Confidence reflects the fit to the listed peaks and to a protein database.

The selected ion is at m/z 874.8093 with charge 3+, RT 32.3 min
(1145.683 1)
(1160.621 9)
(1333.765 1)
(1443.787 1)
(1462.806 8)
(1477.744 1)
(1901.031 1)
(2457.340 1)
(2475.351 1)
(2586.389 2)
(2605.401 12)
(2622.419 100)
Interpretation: LIKRNKQTYSTEPNNLKARNSF
Est. probability: 60%
Fragment matches: 1160.621 = y10+, 1477.744 = y13+, 1145.683 = b9+, 1333.765 = b11+, 1462.806 = b12+, 1901.031 = b16+, 2457.340 = b21+, 2622.419 = precursor+

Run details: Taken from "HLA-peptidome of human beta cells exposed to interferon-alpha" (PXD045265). The sample was sourced from Homo sapiens. Recorded for this sample: strain: ECN90 beta-cell line; material: pancreatic beta cells; treatment: interferon-alpha; fraction: odd HPLC fractions pool. There was no protease digestion in this experiment. Measured on Q Exactive HF.